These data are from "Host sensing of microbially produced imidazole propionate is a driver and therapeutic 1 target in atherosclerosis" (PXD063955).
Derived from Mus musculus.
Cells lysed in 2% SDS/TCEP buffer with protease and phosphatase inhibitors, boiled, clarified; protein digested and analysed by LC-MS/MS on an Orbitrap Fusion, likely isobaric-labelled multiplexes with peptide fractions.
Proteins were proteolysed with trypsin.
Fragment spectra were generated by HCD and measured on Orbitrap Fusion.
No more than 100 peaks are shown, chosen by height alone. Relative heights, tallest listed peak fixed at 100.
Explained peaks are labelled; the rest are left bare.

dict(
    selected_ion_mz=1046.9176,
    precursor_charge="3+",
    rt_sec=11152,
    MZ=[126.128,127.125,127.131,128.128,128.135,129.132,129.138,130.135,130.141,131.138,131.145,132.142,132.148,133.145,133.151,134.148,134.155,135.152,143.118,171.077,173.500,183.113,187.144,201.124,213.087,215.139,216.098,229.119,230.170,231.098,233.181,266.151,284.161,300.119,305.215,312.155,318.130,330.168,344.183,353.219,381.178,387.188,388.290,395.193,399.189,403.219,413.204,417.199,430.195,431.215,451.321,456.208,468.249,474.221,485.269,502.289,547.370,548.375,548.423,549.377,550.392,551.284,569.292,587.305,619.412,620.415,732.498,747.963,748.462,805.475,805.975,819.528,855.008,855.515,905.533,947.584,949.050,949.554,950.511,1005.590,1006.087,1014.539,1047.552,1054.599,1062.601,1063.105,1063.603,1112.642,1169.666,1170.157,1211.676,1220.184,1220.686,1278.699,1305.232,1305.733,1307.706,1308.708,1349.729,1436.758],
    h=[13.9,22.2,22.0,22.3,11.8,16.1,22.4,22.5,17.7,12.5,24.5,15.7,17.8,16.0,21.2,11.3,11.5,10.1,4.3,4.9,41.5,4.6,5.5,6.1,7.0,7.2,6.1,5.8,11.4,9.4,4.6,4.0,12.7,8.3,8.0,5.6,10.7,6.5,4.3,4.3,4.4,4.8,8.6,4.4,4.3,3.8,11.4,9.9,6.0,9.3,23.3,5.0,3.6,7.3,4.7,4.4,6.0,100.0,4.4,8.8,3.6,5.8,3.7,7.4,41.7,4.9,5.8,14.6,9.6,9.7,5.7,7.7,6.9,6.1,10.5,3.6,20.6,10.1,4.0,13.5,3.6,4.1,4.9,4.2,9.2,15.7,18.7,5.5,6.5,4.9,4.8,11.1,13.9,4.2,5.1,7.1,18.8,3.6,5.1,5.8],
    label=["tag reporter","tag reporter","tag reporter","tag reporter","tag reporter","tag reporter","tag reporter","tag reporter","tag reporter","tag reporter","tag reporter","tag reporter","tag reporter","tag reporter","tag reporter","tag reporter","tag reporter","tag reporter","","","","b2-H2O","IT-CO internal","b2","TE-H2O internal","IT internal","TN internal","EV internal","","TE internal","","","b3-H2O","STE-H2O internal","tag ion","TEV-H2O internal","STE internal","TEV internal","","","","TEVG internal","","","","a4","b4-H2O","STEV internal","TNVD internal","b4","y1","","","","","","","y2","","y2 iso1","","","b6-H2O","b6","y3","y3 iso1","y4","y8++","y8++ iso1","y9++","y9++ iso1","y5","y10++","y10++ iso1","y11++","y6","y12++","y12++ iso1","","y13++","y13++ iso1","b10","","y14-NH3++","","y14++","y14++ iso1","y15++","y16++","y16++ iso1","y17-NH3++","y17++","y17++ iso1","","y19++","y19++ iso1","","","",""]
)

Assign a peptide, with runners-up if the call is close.
ISTEVGITNVDLSTVDK(tmtpro)DQSIAPK(tmtpro)
Assignment confidence: 99%